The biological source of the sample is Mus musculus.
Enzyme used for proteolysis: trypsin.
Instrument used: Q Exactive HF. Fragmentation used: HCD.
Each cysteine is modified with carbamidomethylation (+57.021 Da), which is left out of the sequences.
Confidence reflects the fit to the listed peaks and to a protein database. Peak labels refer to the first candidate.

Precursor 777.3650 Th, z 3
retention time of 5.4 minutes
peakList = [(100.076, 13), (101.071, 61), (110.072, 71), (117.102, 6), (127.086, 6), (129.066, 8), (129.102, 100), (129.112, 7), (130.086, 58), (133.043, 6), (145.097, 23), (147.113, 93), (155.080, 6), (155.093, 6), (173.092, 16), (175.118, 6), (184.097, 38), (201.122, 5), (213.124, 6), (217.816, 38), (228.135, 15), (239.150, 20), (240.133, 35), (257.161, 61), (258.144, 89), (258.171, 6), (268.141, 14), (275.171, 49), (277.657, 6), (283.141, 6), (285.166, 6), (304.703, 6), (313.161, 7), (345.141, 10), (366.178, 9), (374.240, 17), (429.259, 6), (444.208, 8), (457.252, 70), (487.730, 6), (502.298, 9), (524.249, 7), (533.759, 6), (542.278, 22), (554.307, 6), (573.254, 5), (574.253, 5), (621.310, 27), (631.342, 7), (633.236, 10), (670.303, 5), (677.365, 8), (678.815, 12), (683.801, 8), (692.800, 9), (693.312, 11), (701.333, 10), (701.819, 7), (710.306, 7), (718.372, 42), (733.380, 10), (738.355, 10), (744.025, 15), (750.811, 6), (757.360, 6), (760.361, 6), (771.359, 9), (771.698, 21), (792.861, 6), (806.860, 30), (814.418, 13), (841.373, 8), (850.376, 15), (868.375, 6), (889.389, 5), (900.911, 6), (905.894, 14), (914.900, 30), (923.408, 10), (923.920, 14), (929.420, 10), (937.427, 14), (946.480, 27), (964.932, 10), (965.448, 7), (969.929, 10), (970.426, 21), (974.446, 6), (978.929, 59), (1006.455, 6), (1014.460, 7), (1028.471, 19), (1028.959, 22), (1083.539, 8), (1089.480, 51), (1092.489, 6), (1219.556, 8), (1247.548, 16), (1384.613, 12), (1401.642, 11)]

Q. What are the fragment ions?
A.
147.113: y(1)
275.171: y(2)
374.240: y(3)
502.298: y(4)
631.342: y(5)
718.372: y(6)
946.480: y(7)
1083.539: y(8)
542.278: y(8)(2+)
621.310: y(10)(2+)
678.815: y(11)(2+)
937.427: y(15)(2+)
173.092: b(2)
457.252: b(4)
554.307: b(5)
277.657: b(5)(2+)
814.418: b(7)
974.446: b(8)
487.730: b(8)(2+)
1089.480: b(9)
1247.548: b(11)
1384.613: b(12)
692.800: b(12)(2+)
806.860: b(13)(2+)
850.376: b(14)(2+)
914.900: b(15)(2+)
978.929: b(16)(2+)
1028.471: b(17)(2+)
1092.489: b(18)(2+)
129.102: y(1)-18
130.086: y(1)-17
257.161: y(2)-18
258.144: y(2)-17
533.759: y(8)-17(2+)
670.303: y(11)-17(2+)
1006.455: y(16)-18(2+)
155.080: b(2)-18
283.141: b(3)-18
683.801: b(12)-18(2+)
841.373: b(14)-18(2+)
905.894: b(15)-18(2+)
969.929: b(16)-18(2+)
970.426: b(16)-17(2+)
145.097: a(2)
429.259: a(4)
1219.556: a(11)
771.359: precursor-18(3+)
771.698: precursor-17(3+)
228.135: int(QV)
285.166: int(QR)
345.141: int(SEQ)
366.178: int(HK[Succinyl])
444.208: int(SEQV)
524.249: int(GTHK[Succinyl])
573.254: int(K[Succinyl]SEQ)
633.236: int(PPYCD)
101.071: imm. Q
110.072: imm. H
129.112: imm. R
133.043: imm. C(cam)

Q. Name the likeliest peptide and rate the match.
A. ATQRPPYCDGTHK[Succinyl]SEQVQK
Certainty: near certain

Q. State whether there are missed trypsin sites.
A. The peptide contains none.

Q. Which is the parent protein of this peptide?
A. CDGSH iron-sulfur domain-containing protein 3, mitochondrial (Cisd3, B1AR13), residues 112 to 130.

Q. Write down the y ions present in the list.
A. y1, y2, y3, y4, y5, y6, y7, y8, y10, y11 and y15.

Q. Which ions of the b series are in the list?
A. b2, b4, b5, b7, b8, b9, b11, b12, b13, b14, b15, b16, b17 and b18.